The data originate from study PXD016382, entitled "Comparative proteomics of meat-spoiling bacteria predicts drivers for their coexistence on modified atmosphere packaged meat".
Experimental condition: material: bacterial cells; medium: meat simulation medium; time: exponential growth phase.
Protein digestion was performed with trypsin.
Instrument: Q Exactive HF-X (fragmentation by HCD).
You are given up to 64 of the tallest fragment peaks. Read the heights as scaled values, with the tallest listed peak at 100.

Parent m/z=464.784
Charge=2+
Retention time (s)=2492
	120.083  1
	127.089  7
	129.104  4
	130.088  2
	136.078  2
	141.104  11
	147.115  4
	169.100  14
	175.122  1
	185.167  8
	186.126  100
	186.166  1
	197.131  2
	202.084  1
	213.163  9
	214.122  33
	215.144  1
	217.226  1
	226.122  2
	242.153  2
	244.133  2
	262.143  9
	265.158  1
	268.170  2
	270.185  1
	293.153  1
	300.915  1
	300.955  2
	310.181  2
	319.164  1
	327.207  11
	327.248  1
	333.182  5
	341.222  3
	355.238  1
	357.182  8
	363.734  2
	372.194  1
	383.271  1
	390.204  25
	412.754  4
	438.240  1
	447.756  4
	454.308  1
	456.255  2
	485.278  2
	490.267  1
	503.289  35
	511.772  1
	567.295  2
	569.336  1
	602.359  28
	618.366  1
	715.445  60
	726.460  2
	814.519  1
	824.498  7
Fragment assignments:
147.115 y1
262.143 y2
333.182 y3
390.204 y4
503.289 y5
602.359 y6
715.445 y7
814.519 y8
214.122 b2
327.207 b3
129.104 y1-H2O
130.088 y1-NH3
244.133 y2-H2O
372.194 y4-H2O
485.278 y5-H2O
310.181 b3-NH3
186.126 a2
185.167 internal-VL-CO
213.163 internal-VL
242.153 internal-IGA
270.185 internal-VIG
341.222 internal-VIGA
357.182 internal-IGAD
383.271 internal-LVIG
Proposed peptides:
1. NVLVIGADK - 99%
PTMs: none | Elemental formula: C41H73N11O13 | Calculated mass: 927.5389 Da | Protein: Beta-ketoacyl-[acyl-carrier-protein] synthase III (fabH, A0A1D2KCR8) | Organism: Brochothrix thermosphacta | Observed mass: 927.553 Da | Order taken from the database: none